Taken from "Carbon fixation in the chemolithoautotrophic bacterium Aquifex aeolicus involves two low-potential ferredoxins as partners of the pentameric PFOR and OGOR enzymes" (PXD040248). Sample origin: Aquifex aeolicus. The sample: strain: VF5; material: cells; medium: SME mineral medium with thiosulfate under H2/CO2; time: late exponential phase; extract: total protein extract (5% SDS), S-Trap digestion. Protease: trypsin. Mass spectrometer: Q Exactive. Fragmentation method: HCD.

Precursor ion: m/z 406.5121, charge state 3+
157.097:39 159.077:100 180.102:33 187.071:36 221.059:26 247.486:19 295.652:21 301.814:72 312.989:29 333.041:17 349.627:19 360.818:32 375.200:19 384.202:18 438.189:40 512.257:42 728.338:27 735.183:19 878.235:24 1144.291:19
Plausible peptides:
1. DAGVM[+15.9949]TDHEAR (confidence 0.99)
Calculated monoisotopic mass: 1216.5143 Da
Share of listed intensity explained: 47%
Cleavages seen: 5 of 10
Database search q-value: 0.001
From protein: Small ribosomal subunit protein uS8 (rpsH, O67566)
Protein positions: 145-155
Taxon: Aquifex aeolicus
Peaks accounted for: int(GV) (157.097), a(2) (159.077), b(2) (187.071), y(3) (375.200), y(7)^2+ (438.189), y(4) (512.257), y(6) (728.338)